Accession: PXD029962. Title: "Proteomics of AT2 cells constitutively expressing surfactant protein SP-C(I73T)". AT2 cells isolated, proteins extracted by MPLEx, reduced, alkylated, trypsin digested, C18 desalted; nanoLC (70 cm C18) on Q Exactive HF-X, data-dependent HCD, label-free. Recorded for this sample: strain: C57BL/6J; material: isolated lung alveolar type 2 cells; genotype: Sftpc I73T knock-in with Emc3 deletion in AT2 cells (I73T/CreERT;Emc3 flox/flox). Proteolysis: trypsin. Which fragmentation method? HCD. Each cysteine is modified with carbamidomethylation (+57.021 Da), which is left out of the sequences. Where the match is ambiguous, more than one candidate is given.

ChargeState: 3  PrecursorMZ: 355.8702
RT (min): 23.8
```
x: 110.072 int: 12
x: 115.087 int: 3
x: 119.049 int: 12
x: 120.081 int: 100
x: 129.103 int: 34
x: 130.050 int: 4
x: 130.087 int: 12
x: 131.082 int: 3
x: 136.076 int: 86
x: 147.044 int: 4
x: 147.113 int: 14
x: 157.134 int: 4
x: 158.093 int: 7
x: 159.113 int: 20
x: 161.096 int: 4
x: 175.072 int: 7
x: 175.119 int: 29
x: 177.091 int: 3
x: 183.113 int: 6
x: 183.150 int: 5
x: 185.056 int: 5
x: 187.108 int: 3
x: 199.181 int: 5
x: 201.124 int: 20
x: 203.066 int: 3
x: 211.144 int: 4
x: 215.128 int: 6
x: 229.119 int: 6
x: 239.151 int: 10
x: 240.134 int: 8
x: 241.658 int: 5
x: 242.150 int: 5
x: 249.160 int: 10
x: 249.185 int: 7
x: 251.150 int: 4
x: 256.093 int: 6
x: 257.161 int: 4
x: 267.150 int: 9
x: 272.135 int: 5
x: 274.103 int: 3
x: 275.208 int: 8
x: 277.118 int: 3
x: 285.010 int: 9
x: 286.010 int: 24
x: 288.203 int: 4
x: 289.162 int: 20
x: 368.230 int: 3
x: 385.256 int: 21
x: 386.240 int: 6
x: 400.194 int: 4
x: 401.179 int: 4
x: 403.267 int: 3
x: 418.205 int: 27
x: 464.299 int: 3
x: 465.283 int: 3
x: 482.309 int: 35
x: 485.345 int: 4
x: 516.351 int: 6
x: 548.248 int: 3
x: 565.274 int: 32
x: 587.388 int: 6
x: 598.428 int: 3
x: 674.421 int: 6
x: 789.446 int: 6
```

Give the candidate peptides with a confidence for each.
YLDSALQKK [firm]

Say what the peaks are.
129.103 y1-H2O
130.087 y1-NH3
136.076 immonium Y
147.113 y1
249.160 a2
256.093 int DSA-H2O
274.103 int DSA
275.208 y2
385.256 y3-H2O
386.240 y3-NH3
403.267 y3
516.351 y4
587.388 y5
674.421 y6
789.446 y7